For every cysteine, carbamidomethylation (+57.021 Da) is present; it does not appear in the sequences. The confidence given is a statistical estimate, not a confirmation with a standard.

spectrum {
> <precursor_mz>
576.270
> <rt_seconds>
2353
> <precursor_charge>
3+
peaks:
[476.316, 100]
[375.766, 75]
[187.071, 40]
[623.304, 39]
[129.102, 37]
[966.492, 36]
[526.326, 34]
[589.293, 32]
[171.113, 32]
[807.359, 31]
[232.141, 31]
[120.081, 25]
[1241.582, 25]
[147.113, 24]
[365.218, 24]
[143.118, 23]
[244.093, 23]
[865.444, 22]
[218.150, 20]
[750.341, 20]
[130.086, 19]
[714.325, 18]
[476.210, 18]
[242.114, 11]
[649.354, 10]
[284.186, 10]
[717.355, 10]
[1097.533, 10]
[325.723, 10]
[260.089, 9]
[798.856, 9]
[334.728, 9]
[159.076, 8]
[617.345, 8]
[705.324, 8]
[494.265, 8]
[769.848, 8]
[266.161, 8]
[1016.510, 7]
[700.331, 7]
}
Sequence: LGEGEGSMTK(gg)EEFAK 99%
Backbone bonds with an ion: 12 of 14
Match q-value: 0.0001
Protein: Sorting nexin-5 (Snx5, Q9D8U8)
Residues: 109-123
Organism: Mus musculus
Observed mass: 1725.788 Da
Order taken from the database: G4-E5, G6-S7
Fragment annotation:
147.113,y1
218.150,y2
365.218,y3
494.265,y4
623.304,y5
865.444,y6
966.492,y7
1097.533,y8
1241.582,y10
714.325,y12^2
807.359,y14^2
171.113,b2
129.102,y1-H2O
130.086,y1-NH3
705.324,y12-H2O^2
769.848,y13-H2O^2
798.856,y14-NH3^2
143.118,a2
159.076,internal-GE-CO
187.071,internal-GE
244.093,internal-GEG
120.081,imm(F)

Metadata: The sample under study is from Mus musculus. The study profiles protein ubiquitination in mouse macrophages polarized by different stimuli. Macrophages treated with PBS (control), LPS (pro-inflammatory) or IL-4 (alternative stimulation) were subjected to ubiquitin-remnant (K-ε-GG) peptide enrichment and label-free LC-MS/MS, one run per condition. Sample details: material: macrophages; treatment: vehicle (PBS); extract: K-ε-GG ubiquitin remnant peptide enrichment. For digestion, trypsin was used. MS2 spectra: HCD, acquired on Q Exactive.